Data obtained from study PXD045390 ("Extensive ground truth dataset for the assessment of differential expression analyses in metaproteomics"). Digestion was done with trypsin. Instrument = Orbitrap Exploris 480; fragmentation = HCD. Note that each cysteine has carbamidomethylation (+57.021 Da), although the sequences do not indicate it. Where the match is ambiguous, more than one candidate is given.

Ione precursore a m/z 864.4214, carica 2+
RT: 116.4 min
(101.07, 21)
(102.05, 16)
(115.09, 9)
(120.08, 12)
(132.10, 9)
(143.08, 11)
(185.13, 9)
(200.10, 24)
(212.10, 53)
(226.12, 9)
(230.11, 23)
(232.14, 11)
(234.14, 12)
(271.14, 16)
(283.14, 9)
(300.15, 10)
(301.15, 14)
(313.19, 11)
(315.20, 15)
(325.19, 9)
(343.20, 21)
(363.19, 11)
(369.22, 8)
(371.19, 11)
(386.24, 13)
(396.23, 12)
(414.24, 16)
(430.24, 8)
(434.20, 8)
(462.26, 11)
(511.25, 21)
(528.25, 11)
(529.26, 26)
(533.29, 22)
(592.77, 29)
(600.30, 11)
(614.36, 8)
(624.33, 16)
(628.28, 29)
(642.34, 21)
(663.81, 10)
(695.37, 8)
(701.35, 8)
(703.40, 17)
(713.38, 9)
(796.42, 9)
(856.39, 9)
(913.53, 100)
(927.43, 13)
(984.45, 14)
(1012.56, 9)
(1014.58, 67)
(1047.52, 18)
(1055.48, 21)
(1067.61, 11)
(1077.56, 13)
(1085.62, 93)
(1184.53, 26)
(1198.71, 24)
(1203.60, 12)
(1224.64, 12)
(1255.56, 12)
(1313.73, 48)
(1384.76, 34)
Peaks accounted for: 132.10 is y1 +I, 856.39 is b7, 927.43 is b8 +A, 984.45 is b9 +G, 1055.48 is b10 +A, 1184.53 is b11 +E, 1255.56 is b12 +A, 185.13 is y2-H2O, 313.19 is y3-H2O, 101.07 is immonium Q, 102.05 is immonium E
Match: VPYYTTMAGAEAAAQAI 90%
Modified residues: none
Chemical formula: C77H118N18O25S
Monoisotopic mass: 1726.8236 Da
Error: +2.7 ppm
Observed mass: 1726.828 Da
Termini: one end was not made by the enzyme
Order not fixed by the main ion series: V1-M7, A13-A16